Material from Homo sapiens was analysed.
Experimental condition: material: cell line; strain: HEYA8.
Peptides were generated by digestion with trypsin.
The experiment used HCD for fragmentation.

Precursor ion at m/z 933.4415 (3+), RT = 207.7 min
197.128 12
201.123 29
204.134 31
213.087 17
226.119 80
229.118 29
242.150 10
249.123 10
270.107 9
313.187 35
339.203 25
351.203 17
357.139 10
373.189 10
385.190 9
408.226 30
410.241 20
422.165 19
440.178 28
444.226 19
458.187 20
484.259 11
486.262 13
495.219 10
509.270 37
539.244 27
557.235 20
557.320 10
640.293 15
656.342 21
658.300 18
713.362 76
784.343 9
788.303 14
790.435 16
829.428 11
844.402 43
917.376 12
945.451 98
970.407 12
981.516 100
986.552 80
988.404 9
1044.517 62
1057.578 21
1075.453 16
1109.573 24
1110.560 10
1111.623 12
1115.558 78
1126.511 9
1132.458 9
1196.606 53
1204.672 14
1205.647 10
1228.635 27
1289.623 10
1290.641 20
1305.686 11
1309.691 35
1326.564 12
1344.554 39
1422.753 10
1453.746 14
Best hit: SGPSEVTGSDASGPDPQLAVTMGFTGFGK as its M+1 isotope
Chance of being right: 90%
Mods: none
Chemical formula: C120H185N31O44S
Theoretical neutral mass: 2796.2912 Da
Cleavages seen: 17 of 28
Source protein: WD repeat-containing protein 70 (WDR70, Q9NW82)
Location: 4-32
Order taken from the database: S1-E5, V6-T7, G8-D10, A11-S12, P14-D15, P16-Q17, G28-K29
Assigned peaks: {"204.13": "y2+", "351.20": "y3+", "408.23": "y4+", "509.27": "y5+", "656.34": "y6+", "713.36": "y7+", "844.40": "y8+", "945.45": "y9+", "1044.52": "y10+", "1115.56": "y11+", "1228.64": "y12+", "1453.75": "y14+", "458.19": "b5+", "658.30": "b7+", "917.38": "b10+", "1075.45": "b12+", "1132.46": "b13+", "1344.55": "b15+", "440.18": "b5-H2O+", "539.24": "b6-H2O+", "640.29": "b7-H2O+", "784.34": "b9-H2O+", "970.41": "b11-H2O+", "1326.56": "b15-H2O+", "201.12": "internal VT", "213.09": "internal PD", "226.12": "internal PQ", "229.12": "internal EV", "242.15": "internal QL", "249.12": "internal FT", "270.11": "internal GPD", "313.19": "internal QLA", "339.20": "internal PQL", "357.14": "internal SGPD", "410.24": "internal PQLA"}